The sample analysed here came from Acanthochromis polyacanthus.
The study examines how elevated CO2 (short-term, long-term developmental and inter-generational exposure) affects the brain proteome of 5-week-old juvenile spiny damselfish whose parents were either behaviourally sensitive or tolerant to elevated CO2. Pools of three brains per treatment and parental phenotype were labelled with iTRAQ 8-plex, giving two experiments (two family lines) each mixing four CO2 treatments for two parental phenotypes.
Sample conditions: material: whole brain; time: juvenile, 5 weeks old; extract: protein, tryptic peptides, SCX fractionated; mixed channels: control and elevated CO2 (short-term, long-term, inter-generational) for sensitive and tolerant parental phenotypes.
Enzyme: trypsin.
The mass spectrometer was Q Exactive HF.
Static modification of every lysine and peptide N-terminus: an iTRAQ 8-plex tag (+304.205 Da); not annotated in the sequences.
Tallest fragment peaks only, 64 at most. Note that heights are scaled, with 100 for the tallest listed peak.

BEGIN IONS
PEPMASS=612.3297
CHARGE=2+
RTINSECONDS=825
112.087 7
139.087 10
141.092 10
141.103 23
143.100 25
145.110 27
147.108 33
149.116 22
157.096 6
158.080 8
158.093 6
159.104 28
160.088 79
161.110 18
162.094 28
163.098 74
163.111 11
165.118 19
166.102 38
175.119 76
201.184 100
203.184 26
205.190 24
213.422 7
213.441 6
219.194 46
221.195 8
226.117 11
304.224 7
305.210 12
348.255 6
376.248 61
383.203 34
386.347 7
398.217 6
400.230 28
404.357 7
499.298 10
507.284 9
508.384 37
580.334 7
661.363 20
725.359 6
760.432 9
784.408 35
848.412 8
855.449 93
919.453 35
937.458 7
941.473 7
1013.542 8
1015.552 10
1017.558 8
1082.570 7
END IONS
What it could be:
- AMAM(ox)VPQR	0.90
- AM(ox)AMVPQR	0.10
These differ only in where the modification sits.
Modifications: oxidation on M4
Theoretical neutral mass: 1222.6469 Da
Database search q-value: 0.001
Precursor neutral mass: 1222.645 Da
Order not shown by the fragments: A3-M4, P6-Q7
Peak labels, assuming the first:
* 112.09 = imm R-17
* 158.09 = y_1-17
* 175.12 = y_1
* 305.21 = cleaved tag
* 348.26 = a_1
* 376.25 = b_1
* 383.20 = y_3-17
* 400.23 = y_3
* 499.30 = y_4
* 507.28 = b_2
* 580.33 = p-64^2
* 661.36 = b_4-64
* 725.36 = b_4
* 760.43 = b_5-64
* 784.41 = y_7-64
* 848.41 = y_7